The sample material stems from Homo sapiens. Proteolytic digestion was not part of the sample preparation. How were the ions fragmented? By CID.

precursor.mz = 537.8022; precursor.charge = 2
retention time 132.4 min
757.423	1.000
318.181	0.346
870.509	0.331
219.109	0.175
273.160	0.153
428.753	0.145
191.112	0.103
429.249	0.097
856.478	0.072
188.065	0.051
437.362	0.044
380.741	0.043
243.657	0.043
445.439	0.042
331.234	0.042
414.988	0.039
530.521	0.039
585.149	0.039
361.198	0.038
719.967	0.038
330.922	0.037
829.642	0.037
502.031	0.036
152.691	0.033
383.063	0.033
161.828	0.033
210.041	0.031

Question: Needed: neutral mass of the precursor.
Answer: Neutral mass = 2 × (m/z − 1.00728) = 1073.590 Da.

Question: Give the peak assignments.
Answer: 856.478 is y7, 428.753 is y7++, 219.109 is b2, 318.181 is b3, 757.423 is b7, 870.509 is b8

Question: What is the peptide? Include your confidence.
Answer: FAVPDKVLW - very high, 99%

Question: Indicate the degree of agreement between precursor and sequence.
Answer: Calculated m/z: 537.8028; error: -1.0 ppm.

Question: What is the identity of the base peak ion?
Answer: The ion at m/z 757.423 is b7, corresponding to the first 7 residues (FAVPDKV), charge 1+.

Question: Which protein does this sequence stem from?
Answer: Signal transducer and activator of transcription 5A (STAT5A, P42229), residues 496 to 504; number of other genes with the same peptide: 1.